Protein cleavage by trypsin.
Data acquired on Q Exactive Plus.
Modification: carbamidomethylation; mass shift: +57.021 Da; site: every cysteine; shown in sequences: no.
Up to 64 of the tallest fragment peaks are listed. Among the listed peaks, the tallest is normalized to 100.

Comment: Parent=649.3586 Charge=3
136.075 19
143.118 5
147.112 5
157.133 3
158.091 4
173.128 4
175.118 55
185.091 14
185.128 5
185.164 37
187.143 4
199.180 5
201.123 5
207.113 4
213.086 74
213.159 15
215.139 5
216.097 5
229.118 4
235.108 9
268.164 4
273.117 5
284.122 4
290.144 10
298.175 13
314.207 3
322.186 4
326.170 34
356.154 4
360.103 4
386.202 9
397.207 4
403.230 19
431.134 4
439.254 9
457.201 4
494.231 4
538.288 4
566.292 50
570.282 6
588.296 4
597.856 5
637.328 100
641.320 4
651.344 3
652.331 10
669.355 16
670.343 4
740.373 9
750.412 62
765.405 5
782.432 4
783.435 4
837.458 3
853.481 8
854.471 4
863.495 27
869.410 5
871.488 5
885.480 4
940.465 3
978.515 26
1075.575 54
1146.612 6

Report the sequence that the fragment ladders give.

Taking the precursor at m/z 649.3586 with its charge of 3+, we get a neutral mass of 1945.054 Da.

From a start of water plus a proton (19.018), the y ions read from the C-terminal end:
y1 175.118: +156.100 = R
y2 290.144: +115.026 = D
y3 403.230: +113.086 = L/I
y4 566.292: +163.062 = Y
y5 637.328: +71.036 = A
y6 750.412: +113.084 = L/I
y7 863.495: +113.083 = L/I
y8 978.515: +115.020 = D
y9 1075.575: +97.060 = P
y10 1146.612: +71.037 = A
Gap between the last y ion and the whole peptide (MH+): 799.45 = a gap, left open

b series from the N-terminal end, starting value H+ (1.007):
b2 213.159: +212.152 = a gap that may be L/I + V (this step gives no order)
b3 314.207: +101.048 = T
b ion 871.488: +557.281 = a gap, left open

Across the two ladders, b 314.207 to the complement of y 1146.612: 486.25 = a gap, left open

Result: {212.152}T{486.25}APDLLAYLDR, incomplete where a mass is shown. L stands for leucine or isoleucine, which have the same mass.

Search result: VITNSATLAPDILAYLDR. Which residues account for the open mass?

212.152: VI, 212.152 by calculation
486.25: NSATL, 486.244 by calculation
Its calculated mass is 1945.052 Da, and the precursor gives 1945.054.

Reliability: 99%
Ions assigned: imm. Y = 136.08, internal-LA-CO = 157.13, y1-NH3+ = 158.09, y1+ = 175.12, internal-PD-CO = 185.09, internal-LA = 185.13, a2+ = 185.16, internal-IT-CO = 187.14, internal-DI-CO = 201.12, internal-AY-CO = 207.11, internal-PD = 213.09, b2+ = 213.16, internal-IT = 215.14, internal-TN = 216.10, internal-DI = 229.12, internal-AY = 235.11, y2-NH3+ = 273.12, internal-APD = 284.12, y2+ = 290.14, b3+ = 314.21, internal-PDI = 326.17, y3-NH3+ = 386.20, internal-LAPD = 397.21, y3+ = 403.23, internal-PDIL = 439.25, y9++ = 538.29, y4+ = 566.29, y5+ = 637.33, b7-H2O+ = 669.36, b7-NH3+ = 670.34, y6+ = 750.41, b8-H2O+ = 782.43, b9-H2O+ = 853.48, y7+ = 863.50, b9+ = 871.49, y8+ = 978.52, y9+ = 1075.58, y10+ = 1146.61